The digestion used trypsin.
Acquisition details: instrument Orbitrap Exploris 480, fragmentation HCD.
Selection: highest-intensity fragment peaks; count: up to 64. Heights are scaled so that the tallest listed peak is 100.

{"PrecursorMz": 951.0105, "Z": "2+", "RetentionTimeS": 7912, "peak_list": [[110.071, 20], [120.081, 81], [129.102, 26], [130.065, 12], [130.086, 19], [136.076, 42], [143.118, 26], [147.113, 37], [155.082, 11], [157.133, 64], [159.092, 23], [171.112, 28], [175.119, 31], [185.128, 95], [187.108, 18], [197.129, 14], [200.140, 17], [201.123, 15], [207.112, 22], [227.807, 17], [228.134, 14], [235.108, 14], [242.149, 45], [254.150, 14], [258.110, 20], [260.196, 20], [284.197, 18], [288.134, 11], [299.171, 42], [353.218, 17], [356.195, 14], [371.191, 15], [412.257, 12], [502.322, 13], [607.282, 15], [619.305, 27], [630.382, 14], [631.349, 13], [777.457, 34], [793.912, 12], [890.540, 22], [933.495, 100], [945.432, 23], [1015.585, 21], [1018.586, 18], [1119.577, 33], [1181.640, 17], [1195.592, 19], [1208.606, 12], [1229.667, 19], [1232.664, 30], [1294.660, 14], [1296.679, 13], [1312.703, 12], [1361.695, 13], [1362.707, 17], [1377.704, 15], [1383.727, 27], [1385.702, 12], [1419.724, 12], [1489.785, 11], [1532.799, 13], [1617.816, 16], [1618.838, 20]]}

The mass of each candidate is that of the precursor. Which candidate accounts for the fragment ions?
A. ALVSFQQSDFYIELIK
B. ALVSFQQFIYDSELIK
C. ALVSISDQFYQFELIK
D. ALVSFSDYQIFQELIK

Answer: D

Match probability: 99%
Peak annotations: b2 (185.128), F immonium (120.081), a2 (157.133), Y immonium (136.076), y1 (147.113), y6 (777.457), y11 (1383.727), y1-H2O (129.102), y7 (890.540), y2 (260.196), y1-NH3 (130.086), b3 (284.197), y8 (1018.586), b4-H2O (353.218), y9 (1181.640), y13 (1617.816), internal QEL (371.191), y5 (630.382), y4 (502.322), y10 (1296.679)